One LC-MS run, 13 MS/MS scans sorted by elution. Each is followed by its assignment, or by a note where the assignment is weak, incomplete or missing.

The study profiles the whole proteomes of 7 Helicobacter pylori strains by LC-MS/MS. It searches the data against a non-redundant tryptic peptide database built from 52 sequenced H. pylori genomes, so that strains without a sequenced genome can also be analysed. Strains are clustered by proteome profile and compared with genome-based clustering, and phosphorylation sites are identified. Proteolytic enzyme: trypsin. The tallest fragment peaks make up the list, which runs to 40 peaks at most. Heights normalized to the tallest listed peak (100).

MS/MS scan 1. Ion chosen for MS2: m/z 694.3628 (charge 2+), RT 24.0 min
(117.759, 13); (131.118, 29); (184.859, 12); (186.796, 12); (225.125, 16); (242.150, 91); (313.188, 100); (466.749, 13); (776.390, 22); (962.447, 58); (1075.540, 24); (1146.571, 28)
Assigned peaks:
  313.188 b3+
  242.150 b2+
  962.447 y9+
  1146.571 y11+
  1075.540 y10+
  776.390 y7+
  225.125 b2-NH3+
Call: IQALN(+0.98)ATQQNSAK (more likely than not, 80%) / another sequence or form (less likely, 20%)

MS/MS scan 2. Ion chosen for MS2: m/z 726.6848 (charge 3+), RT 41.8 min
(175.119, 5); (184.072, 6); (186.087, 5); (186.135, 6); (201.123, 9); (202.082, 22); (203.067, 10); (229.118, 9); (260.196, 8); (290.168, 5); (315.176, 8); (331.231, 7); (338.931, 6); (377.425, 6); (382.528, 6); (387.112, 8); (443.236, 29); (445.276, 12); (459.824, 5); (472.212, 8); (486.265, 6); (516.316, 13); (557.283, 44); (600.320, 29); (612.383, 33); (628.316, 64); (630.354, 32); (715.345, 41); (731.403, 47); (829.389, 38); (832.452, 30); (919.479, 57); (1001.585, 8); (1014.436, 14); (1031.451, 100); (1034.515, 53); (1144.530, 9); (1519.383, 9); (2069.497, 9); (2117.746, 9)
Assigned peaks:
  1031.451 b9+
  628.316 b5+
  919.479 y9+
  1034.515 y10+
  731.403 y7+
  557.283 b4+
  715.345 b6+
  829.389 b7+
  630.354 y6+
  832.452 y8+
  443.236 b3+
  600.320 a5+
  202.082 int(SN)
  1014.436 b9-NH3+
  516.316 y5+
  445.276 y4+
  203.067 int(SD)
  229.118 int(DL)
  1144.530 b10+
  201.123 int(DL-CO)
  260.196 y2+
  315.176 b2+
  331.231 y3+
  186.135 a1+
  184.072 int(SN-H2O)
  186.087 int(NA)
Call: (+57.02)-RTQNASNSDLDSTTNANALK (more likely than not, 75%) / another sequence or form (less likely, 25%)

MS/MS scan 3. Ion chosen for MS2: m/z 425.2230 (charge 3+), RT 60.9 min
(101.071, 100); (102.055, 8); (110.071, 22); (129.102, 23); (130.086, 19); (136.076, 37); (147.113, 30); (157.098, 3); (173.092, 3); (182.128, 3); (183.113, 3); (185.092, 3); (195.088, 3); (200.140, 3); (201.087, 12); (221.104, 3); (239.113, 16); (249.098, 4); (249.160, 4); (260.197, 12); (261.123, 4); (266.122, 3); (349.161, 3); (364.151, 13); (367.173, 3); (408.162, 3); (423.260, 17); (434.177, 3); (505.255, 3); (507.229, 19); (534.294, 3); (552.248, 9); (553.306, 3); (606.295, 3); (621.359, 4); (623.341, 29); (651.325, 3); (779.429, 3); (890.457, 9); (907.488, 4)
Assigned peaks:
  101.071 immonium Q
  136.076 immonium Y
  147.113 y1+
  623.341 y5+
  129.102 y1-H2O+
  110.071 immonium H
  130.086 y1-NH3+
  423.260 y3+
  239.113 b4-H2O++
  364.151 int(AEY)
  201.087 int(AE)
  260.197 y2+
  890.457 y8-NH3+
  552.248 b5+
  102.055 immonium E
  907.488 y8+
  779.429 y7+
  534.294 y4-H2O+
  651.325 b6+
  173.092 b2+
  349.161 b3-H2O+
  157.098 int(GV)
  367.173 b3+
Call: ATH(+57.02)QGVAEYLK (about even, 60%) / (+57.02)-ATHQGVAEYLK (less likely, 30%)

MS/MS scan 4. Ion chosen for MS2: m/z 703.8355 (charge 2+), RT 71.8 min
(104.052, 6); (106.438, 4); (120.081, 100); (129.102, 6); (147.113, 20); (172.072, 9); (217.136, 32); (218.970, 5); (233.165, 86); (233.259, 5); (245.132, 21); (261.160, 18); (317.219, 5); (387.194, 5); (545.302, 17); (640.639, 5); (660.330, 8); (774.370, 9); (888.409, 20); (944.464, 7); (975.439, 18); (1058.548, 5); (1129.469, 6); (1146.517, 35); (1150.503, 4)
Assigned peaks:
  120.081 immonium F
  233.165 a2+
  1146.517 y11+
  147.113 y1+
  888.409 y8+
  975.439 y9+
  261.160 b2+
  545.302 y5+
  774.370 y7+
  172.072 int(GN)
  660.330 y6+
  1129.469 b11-H2O+
  129.102 y1-H2O+
  317.219 y3+
Call: LFGNSNNDNNGLK (more likely than not, 75%) / another sequence or form (less likely, 25%)

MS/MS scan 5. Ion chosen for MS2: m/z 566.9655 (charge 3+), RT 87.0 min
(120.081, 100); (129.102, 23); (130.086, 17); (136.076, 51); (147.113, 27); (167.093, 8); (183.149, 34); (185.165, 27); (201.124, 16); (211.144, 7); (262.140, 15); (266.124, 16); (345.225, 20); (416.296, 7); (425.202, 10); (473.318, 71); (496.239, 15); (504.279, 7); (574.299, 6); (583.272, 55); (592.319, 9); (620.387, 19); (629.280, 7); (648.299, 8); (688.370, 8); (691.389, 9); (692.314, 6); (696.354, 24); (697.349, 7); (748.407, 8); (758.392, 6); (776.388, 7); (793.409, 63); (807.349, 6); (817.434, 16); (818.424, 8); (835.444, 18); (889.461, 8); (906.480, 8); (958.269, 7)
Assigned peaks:
  793.409 y7+
  583.272 y5+
  136.076 immonium Y
  183.149 int(PL-CO)
  147.113 y1+
  696.354 y6+
  129.102 y1-H2O+
  835.444 b8+
  130.086 y1-NH3+
  201.124 int(LS)
  817.434 b8-H2O+
  262.140 y2+
  496.239 y4+
  425.202 y3+
  691.389 b6+
  592.319 b5+
  906.480 b9+
  748.407 b7+
  776.388 y7-NH3+
  211.144 int(PL)
Call: (+57.02)-IVAHNVGSAPLSAYDK (about even, 50%) / IVAH(+57.02)NVGSAPLSAYDK (less likely, 25%) / another sequence or form (less likely, 25%)

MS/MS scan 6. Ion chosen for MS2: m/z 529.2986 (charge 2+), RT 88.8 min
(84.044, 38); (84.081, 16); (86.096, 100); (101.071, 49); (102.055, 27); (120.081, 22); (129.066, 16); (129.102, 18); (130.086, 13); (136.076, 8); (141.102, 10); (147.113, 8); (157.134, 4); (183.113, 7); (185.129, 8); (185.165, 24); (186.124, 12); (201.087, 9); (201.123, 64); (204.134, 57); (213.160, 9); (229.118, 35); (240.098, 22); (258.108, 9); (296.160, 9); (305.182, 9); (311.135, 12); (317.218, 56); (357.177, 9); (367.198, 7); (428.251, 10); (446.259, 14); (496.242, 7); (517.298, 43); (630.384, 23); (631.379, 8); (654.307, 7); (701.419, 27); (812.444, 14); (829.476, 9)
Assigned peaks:
  86.096 immonium L/I
  201.123 a2+
  101.071 immonium Q
  517.298 y4+
  84.044 immonium E-H2O
  229.118 b2+
  701.419 y6+
  102.055 immonium E
  630.384 y5+
  240.098 int(EQ-H2O)
  129.102 y1-H2O+
  84.081 immonium K-NH3
  812.444 y7-NH3+
  446.259 y3+
  130.086 y1-NH3+
  428.251 y3-H2O+
  829.476 y7+
  357.177 b3+
  258.108 int(EQ)
  185.129 int(AL)
  147.113 y1+
  157.134 int(AL-CO)
Call: VEQALAE(+57.02)LK (less likely, 30%) / VEQALAELK(+57.02) (less likely, 20%) / another sequence or form (about even, 50%)

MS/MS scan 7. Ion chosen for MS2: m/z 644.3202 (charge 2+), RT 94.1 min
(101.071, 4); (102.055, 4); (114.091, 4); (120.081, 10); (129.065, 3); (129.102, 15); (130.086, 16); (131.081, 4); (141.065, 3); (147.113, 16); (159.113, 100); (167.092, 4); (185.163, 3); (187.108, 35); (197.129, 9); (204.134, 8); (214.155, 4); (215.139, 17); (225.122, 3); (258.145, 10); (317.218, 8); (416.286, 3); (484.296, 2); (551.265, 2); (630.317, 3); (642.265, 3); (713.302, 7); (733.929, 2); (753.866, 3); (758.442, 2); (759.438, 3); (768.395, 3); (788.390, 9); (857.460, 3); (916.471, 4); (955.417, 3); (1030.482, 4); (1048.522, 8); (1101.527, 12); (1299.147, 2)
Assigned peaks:
  159.113 a2+
  187.108 b2+
  147.113 y1+
  130.086 y1-NH3+
  129.102 y1-H2O+
  1101.527 y9+
  120.081 immonium F
  258.145 b3+
  1030.482 y8+
  102.055 immonium E
  768.395 y6+
  551.265 y9++
Call: SVADFNH(+57.02)ALEK (less likely, 30%) / SVADFNHALE(+57.02)K (less likely, 10%) / another sequence or form (about even, 60%)

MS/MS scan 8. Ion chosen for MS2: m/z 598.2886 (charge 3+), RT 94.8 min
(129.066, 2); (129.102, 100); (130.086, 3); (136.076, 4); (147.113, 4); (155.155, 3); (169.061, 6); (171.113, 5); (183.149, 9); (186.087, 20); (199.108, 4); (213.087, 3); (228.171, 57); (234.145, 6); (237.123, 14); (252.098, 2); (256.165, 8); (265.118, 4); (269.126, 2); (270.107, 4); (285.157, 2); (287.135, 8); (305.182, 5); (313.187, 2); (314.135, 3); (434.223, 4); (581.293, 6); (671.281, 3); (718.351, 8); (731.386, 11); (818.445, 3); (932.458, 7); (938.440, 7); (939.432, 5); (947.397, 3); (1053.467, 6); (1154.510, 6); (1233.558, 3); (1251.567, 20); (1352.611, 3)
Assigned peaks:
  129.102 a1+
  228.171 a2+
  186.087 int(GQ)
  1251.567 y11+
  256.165 b2+
  287.135 int(GQT)
  718.351 y6+
  938.440 y8+
  234.145 y2+
  1053.467 y9+
  581.293 y5+
  1154.510 y10+
  305.182 y3+
  171.113 int(TP-CO)
  147.113 y1+
  199.108 int(TP)
  434.223 y4+
  136.076 immonium Y
  314.135 int(PTD)
  1352.611 y12+
  130.086 y1-NH3+
  1233.558 y11-H2O+
  671.281 int(PTDGYH)
  313.187 b3+
  285.157 int(VGQ)
  269.126 int(GQT-H2O)
Call: (+57.02)-VVGQTPTDGYHFEASK (more likely than not, 75%) / another sequence or form (less likely, 25%)

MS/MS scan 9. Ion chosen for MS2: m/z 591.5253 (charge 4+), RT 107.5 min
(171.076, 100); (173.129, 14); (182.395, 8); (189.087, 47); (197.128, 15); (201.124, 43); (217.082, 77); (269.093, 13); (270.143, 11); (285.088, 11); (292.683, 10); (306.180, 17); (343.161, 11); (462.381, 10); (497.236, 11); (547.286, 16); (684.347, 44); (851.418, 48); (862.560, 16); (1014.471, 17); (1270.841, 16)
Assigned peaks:
  217.082 b2+
  189.087 a2+
  684.347 y6+
  547.286 y5+
Call: TDLSSLSM(+15.99)AEDSTPLNHSNAQK via the M+1 peak (about even, 50%) / TDLSSLSM(+15.99)AEDSTPLN(+0.98)HSNAQK (less likely, 10%) / another sequence or form (about even, 40%)

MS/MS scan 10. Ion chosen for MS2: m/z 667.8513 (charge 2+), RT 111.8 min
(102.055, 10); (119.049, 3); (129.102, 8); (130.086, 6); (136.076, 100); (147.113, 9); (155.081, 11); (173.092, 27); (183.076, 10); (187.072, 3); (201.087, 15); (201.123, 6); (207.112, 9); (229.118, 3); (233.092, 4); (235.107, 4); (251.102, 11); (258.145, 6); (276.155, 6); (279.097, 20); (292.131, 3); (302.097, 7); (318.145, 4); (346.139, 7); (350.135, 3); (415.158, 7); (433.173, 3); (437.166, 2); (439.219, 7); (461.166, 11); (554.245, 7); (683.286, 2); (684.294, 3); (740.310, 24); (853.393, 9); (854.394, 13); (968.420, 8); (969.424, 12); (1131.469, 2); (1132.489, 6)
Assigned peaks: -
Call: unassigned

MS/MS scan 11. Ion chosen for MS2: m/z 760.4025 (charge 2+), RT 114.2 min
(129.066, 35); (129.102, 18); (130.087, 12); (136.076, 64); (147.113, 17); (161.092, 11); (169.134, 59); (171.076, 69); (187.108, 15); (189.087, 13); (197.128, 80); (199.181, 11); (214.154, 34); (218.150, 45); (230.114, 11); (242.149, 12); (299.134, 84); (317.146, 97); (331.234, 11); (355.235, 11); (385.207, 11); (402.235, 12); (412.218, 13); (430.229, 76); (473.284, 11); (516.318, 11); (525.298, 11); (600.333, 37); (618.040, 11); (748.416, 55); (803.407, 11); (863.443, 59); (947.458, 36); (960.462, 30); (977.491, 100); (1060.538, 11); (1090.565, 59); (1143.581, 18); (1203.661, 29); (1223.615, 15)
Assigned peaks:
  977.491 y9+
  317.146 b3+
  299.134 b3-H2O+
  430.229 b4+
  171.076 b2-H2O+
  863.443 y8+
  1090.565 y10+
  748.416 y7+
  218.150 y2+
  214.154 int(QL-CO)
  960.462 y9-NH3+
  1203.661 y11+
  129.102 y1-H2O+
  147.113 y1+
  189.087 b2+
  412.218 b4-H2O+
  242.149 int(QL)
  402.235 a4+
  130.087 y1-NH3+
  331.234 y3+
  525.298 b5-H2O+
  355.235 int(QLL)
  161.092 a2+
  230.114 int(TQ)
Call: STQLLNN(+0.98)TTNTLAK (highly likely, 95%)

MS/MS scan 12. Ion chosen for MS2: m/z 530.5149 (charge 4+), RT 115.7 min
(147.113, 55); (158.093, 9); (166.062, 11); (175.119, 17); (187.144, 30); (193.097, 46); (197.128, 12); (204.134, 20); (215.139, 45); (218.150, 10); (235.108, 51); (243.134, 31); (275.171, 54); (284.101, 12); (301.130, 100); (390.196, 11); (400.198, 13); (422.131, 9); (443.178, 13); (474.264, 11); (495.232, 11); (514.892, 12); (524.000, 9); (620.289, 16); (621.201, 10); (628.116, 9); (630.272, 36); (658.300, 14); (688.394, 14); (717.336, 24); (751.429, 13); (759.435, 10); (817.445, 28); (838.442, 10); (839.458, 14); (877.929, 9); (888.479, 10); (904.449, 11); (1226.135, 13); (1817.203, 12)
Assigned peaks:
  301.130 b2+
  147.113 y1+
  717.336 y6+
  620.289 y5+
  400.198 b3+
  390.196 y3+
  218.150 y2+
Call: YHVSGLHHGPIGFPTED(+57.02)AK (less likely, 20%) / YHVSGLHHGPIGFPTEDAK(+57.02) (less likely, 20%) / another sequence or form (about even, 60%)

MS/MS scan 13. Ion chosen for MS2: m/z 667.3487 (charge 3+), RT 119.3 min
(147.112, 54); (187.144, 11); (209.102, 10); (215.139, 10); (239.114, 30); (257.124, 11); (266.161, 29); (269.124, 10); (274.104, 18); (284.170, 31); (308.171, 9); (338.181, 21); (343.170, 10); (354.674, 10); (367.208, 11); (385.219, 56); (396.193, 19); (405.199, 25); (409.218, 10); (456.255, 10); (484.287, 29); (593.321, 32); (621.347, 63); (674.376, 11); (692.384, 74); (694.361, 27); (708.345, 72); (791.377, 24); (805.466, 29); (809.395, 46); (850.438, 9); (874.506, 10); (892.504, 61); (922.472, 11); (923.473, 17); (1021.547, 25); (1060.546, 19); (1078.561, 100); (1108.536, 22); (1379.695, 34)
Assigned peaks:
  1078.561 y10+
  692.384 y6+
  708.345 b5+
  621.347 y5+
  892.504 y8+
  385.219 y3+
  147.112 y1+
  809.395 b6+
  1379.695 b12+
  593.321 b4+
  284.170 y2+
  239.114 int(TH)
  805.466 y7+
  266.161 y2-H2O+
  484.287 y4+
  405.199 b6++
  1021.547 y9+
  791.377 b6-H2O+
  1108.536 b9+
  338.181 y6-NH3++
  1060.546 y10-H2O+
  396.193 b6-H2O++
  274.104 int(GES)
  922.472 b7+
  367.208 y3-H2O+
  187.144 int(TI-CO)
  674.376 y6-H2O+
  354.674 b5++
  209.102 int(AH)
  343.170 b2+
  409.218 int(SLAH)
  456.255 b3+
  215.139 int(TI)
  308.171 int(AHV)
Call: (+57.02)-ERLHDTIGESLAHVTHK (more likely than not, 75%) / another sequence or form (less likely, 25%)